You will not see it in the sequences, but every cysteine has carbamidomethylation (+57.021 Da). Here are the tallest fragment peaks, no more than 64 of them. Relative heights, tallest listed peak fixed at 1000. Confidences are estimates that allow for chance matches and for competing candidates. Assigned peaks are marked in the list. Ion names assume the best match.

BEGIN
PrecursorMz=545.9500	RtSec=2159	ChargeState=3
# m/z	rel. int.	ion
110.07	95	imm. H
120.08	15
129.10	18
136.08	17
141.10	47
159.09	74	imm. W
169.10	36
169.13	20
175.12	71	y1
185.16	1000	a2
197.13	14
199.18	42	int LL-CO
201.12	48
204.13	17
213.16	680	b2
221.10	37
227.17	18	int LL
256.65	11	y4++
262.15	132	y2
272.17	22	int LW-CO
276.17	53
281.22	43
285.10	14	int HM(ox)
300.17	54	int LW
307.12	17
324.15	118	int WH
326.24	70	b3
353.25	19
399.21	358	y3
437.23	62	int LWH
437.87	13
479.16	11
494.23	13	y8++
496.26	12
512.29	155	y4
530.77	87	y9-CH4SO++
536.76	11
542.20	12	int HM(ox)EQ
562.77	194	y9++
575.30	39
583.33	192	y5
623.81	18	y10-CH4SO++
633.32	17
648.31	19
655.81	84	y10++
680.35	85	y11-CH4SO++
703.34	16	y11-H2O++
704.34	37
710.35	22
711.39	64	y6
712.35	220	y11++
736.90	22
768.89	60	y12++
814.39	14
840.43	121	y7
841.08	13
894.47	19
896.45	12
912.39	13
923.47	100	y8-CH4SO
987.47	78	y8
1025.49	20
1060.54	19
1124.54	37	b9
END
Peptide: VLLWHM(ox)EQAIHSR
Certainty: 0.99
Modifications: oxidation on M6 | Molecular formula: C73H114N22O19S | Mass error: -4.2 ppm | Intensity explained: 86% | Observed mass: 1634.828 Da | Stretches of unproven order: none

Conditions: Organism: Homo sapiens. Digestion enzyme: trypsin. The fragments were produced by HCD.